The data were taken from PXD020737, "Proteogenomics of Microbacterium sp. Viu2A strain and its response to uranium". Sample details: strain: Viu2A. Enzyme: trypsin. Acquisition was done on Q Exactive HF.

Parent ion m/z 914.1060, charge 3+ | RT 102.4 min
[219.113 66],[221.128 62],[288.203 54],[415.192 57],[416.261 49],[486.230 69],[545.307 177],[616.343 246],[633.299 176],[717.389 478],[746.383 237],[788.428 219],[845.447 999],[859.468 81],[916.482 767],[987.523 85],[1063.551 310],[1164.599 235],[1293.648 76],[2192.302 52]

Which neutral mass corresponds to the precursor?
That works out to 2739.296 Da: (m/z − 1.00728) × 3.

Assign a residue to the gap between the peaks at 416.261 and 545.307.
Spacing 129.046 -> glutamate (E), residue mass 129.043.

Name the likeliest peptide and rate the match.
AASGQAFLLQGGDC[+57.0215]AETFAGATAEQIR (99%)

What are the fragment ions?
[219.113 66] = internal AF,[221.128 62] = none,[288.203 54] = y2,[415.192 57] = b5,[416.261 49] = y3,[486.230 69] = b6,[545.307 177] = y4,[616.343 246] = y5,[633.299 176] = b7,[717.389 478] = y6,[746.383 237] = b8,[788.428 219] = y7,[845.447 999] = y8,[859.468 81] = b9,[916.482 767] = y9,[987.523 85] = b10,[1063.551 310] = y10,[1164.599 235] = y11,[1293.648 76] = y12,[2192.302 52] = none

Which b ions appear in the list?
b5, b6, b7, b8, b9 and b10.